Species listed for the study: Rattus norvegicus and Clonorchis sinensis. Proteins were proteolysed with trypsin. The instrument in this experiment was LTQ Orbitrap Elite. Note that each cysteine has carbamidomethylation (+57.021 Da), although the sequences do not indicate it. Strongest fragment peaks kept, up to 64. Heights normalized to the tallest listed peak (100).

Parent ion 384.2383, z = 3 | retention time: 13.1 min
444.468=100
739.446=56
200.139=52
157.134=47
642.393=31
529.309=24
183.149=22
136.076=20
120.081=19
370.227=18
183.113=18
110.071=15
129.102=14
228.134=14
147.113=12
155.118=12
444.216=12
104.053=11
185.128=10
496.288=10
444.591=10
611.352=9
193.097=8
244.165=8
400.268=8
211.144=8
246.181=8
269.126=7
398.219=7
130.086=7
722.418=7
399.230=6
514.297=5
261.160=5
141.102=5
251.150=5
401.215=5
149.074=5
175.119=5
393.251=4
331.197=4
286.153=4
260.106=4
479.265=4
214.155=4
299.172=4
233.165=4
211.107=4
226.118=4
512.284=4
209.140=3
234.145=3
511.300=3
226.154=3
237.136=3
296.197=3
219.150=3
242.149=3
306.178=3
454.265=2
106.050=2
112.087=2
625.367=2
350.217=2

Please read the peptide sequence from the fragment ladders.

The precursor sits at m/z 384.2383 with charge 3+, so the neutral mass is 1149.693 Da.

The y ladder begins at 19.018 (water plus a proton) and is read from the C-terminus:
y1 147.113: +128.095 = K
y2 244.165: +97.052 = P
y3 400.268: +156.103 = R
y4 529.309: +129.041 = E
y5 642.393: +113.084 = L/I
y6 739.446: +97.053 = P
The last y ion falls 411.25 short of MH+, which corresponds to an open gap

Beginning at a proton (1.007), read the b ions from the N-terminus:
b2 185.128: +184.121 = a gap that may be A + L/I (this step gives no order)
b3 299.172: +114.044 = N

Given the precursor mass, the b ion at 299.172 and the y ion at 739.446 break bonds that are 113.09 apart: L/I

Sequence with mass gaps: [184.121 Da]NLPLERPK. L is written for L/I.

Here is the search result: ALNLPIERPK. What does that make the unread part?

184.121: AL, 184.121 by calculation
The whole peptide comes to 1149.687 Da, against 1149.693 measured.

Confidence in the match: 99%
Matched peaks:
imm R-NH3	112.087
y1-H2O	129.102
y1-NH3	130.086
y1	147.113
a2	157.134
b2	185.128
y2-H2O	226.154
y2	244.165
b3	299.172
y6^2+	370.227
y3	400.268
int. PIER	496.288
y4-H2O	511.300
y4-NH3	512.284
y4	529.309
y5-NH3	625.367
y5	642.393
y6-NH3	722.418
y6	739.446